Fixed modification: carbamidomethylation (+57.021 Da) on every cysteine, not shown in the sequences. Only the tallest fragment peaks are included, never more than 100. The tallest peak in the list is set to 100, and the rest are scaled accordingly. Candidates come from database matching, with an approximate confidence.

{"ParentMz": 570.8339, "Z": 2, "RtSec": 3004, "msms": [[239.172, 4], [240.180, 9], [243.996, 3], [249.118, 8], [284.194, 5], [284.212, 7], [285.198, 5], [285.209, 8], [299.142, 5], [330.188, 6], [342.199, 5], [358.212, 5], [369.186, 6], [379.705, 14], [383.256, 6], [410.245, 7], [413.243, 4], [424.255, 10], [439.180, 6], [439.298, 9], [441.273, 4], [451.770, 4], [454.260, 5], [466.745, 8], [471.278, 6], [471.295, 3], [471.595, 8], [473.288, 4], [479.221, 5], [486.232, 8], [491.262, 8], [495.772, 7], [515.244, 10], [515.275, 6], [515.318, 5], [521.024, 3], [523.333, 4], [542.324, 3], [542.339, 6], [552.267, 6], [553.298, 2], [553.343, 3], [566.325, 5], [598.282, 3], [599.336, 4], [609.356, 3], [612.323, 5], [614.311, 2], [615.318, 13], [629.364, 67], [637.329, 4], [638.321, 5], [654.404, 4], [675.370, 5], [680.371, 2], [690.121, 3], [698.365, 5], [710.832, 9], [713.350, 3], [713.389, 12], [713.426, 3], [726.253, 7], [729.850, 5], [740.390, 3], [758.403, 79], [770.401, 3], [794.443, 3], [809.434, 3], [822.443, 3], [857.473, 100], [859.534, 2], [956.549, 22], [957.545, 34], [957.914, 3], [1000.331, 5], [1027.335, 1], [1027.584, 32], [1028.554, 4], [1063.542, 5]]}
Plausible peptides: {"LAVVESALNPK": "very strong, 99%"}
Mods: none
Monoisotopic mass: 1139.6550 Da
Error: -1.6 ppm
Explained intensity: 48%
Bond coverage: 8 of 10
Measured neutral mass: 1139.653 Da
Cleavage: one end was not made by the enzyme
Order not shown by the fragments: N9-K11
Labelled peaks: 284.194 b(3); 358.212 y(3); 379.705 y(7)++; 454.260 y(4)-NH3; 471.295 y(4); 542.324 y(5); 599.336 b(6); 629.364 y(6); 740.390 y(7)-H2O; 758.403 y(7); 857.473 y(8); 956.549 y(9); 1027.584 y(10)

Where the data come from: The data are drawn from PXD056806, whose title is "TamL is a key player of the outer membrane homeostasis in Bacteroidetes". The sample is from Flavobacterium johnsoniae. Recorded for this sample: medium: CYE medium. The proteins underwent trypsin digestion. Source instrument: timsTOF Pro.